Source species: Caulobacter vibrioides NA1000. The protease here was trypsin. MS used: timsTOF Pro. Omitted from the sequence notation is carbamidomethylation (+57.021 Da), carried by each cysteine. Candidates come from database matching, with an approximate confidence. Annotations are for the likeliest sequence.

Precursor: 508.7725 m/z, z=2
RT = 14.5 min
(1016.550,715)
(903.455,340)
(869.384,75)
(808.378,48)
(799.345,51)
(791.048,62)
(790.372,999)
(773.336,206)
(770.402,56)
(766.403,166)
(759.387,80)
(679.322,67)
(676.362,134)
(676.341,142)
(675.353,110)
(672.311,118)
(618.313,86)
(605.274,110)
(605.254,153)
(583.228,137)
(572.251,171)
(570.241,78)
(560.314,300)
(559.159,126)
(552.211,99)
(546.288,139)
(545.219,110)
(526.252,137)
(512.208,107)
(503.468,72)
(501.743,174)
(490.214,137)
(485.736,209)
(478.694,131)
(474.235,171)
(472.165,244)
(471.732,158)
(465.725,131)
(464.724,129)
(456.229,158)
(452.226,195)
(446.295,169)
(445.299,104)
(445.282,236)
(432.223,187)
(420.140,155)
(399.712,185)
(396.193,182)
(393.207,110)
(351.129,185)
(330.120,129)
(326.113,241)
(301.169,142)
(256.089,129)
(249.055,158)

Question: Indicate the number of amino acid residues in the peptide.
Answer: 9 residues in total.

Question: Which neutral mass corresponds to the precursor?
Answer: 1015.530 Da [(m/z − 1.00728) × 2].

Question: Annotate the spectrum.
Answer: {"445.28": "y_4", "560.31": "y_5 +D", "675.35": "y_6 +D", "790.37": "y_7 +D", "903.46": "y_8 +I", "452.23": "y_8++", "572.25": "b_5", "773.34": "y_7-NH3"}

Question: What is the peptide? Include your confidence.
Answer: LIDDDKAAR
Estimated confidence: 99%